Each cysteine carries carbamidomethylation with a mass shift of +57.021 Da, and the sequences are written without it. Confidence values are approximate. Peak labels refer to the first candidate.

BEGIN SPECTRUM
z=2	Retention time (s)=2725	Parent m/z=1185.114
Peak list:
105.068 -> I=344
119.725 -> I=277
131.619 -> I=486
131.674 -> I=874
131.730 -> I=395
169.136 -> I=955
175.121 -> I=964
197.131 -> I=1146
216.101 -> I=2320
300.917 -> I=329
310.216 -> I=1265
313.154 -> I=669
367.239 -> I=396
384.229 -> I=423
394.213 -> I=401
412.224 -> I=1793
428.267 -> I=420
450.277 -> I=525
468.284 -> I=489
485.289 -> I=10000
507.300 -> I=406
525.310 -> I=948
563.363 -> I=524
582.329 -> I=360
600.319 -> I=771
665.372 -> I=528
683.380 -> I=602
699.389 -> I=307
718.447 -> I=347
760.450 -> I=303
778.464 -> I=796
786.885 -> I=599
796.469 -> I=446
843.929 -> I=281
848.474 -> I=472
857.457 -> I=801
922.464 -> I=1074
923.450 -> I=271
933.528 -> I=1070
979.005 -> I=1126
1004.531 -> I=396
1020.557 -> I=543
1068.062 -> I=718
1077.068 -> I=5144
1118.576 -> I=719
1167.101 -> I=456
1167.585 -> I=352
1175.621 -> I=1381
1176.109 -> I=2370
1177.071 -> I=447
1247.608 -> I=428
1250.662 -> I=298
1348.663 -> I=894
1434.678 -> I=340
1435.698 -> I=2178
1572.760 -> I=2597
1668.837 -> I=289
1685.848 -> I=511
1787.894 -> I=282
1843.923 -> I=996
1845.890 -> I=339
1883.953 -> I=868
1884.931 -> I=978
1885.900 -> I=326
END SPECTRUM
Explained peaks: 175.121 is y1, 428.267 is y4, 485.289 is y5, 600.319 is y6, 699.389 is y7, 857.457 is y9, 1004.531 is y10, 1118.576 is y11, 1247.608 is y12, 1348.663 is y13, 1435.698 is y14, 1572.760 is y15, 786.885 is y15++, 1685.848 is y16, 1843.923 is y18, 922.464 is y18++, 979.005 is y19++, 1077.068 is y21++, 216.101 is b2, 313.154 is b3, 412.224 is b4, 525.310 is b5, 582.329 is b6, 683.380 is b7, 796.469 is b8, 933.528 is b9, 1020.557 is b10, 1250.662 is b12, 1883.953 is b18, 1668.837 is y16-NH3, 1068.062 is y21-H2O++, 394.213 is b4-H2O, 507.300 is b5-H2O, 665.372 is b7-H2O, 778.464 is b8-H2O, 384.229 is a4, 1175.621 is prec-H2O++, 1176.109 is prec-NH3++, 169.136 is internal-PV-CO, 197.131 is internal-PV, 310.216 is internal-PVI, 367.239 is internal-PVIG
Candidate sequences: {"SQPVIGTIHSTENFGTVDGPGVR selected as M+1": "90%"}
Molecular formula: C102H162N30O35
Calculated monoisotopic mass: 2367.1819 Da
Backbone bonds with an ion: 18 of 22
Order taken from the database: S1-Q2, G15-T16, P20-V22

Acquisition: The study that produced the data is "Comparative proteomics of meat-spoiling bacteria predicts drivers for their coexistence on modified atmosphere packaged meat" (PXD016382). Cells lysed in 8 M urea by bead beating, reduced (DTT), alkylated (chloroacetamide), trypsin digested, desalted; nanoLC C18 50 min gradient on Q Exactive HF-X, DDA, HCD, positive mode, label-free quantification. The sample: material: bacterial cells; medium: meat simulation medium; time: exponential growth phase. The digest was prepared with trypsin. MS/MS on Q Exactive HF-X, fragmentation by HCD.